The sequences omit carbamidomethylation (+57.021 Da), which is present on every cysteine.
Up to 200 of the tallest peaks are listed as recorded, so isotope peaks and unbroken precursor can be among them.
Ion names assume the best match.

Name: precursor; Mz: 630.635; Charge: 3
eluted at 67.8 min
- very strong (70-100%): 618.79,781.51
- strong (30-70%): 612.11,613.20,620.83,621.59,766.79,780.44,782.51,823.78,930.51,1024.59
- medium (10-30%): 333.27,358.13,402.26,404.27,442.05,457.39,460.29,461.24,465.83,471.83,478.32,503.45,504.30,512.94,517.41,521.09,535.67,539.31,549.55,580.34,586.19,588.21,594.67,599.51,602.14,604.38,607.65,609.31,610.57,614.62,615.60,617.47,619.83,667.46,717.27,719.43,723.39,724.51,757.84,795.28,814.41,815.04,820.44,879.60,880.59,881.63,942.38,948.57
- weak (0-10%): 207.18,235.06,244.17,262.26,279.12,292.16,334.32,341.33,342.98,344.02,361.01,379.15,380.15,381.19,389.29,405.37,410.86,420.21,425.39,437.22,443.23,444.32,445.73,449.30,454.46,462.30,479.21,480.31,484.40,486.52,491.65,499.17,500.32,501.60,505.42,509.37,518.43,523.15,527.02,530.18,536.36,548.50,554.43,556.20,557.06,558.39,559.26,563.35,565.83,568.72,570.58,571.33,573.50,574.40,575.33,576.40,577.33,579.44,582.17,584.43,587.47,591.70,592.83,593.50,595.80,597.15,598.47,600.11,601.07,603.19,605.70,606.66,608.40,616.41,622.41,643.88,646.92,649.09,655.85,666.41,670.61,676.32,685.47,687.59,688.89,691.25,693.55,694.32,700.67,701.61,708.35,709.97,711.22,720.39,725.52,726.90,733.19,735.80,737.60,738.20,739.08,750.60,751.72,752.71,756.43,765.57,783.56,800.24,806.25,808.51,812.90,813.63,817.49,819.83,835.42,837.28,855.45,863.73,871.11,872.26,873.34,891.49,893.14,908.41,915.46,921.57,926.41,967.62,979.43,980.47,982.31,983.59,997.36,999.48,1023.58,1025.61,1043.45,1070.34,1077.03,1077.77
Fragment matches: 244.17: y2, 358.13: y3, 457.39: y4, 604.38: y5, 719.43: y6, 820.44: y7, 891.49: y8, 948.57: y9, 612.11: y11^2, 420.21: b3, 580.34: b4, 795.28: b6, 942.38: b7, 471.83: b7^2, 999.48: b8, 500.32: b8^2, 535.67: b9^2, 643.88: b11^2, 717.27: b12^2, 766.79: b13^2, 823.78: b14^2, 586.19: b10^2 or y5-H2O, 720.39: y6 isotope
ID: KQYCSQFGATDFVNPK
Estimated confidence: 99%
PTMs: only the fixed ones | Molecular formula: C84H124N22O26S | Theoretical neutral mass: 1888.8778 Da | Backbone bonds with an ion: 12 of 15 | Species: Saccharomyces cerevisiae | Precursor neutral mass: 1888.883 Da | Residues the ladder does not order: K1-Y3, P15-K16

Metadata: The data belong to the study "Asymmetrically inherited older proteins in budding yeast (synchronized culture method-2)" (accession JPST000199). Species: Saccharomyces cerevisiae. Conditions of this sample: run type: fraction series; material: daughter cells; time: one synchronized cell cycle from virgin G1 cells; fraction: 21. Peptides were generated by digestion with trypsin. Mass spectrometer used: LTQ Orbitrap. The fragment scans are low resolution (about ±0.5 m/z).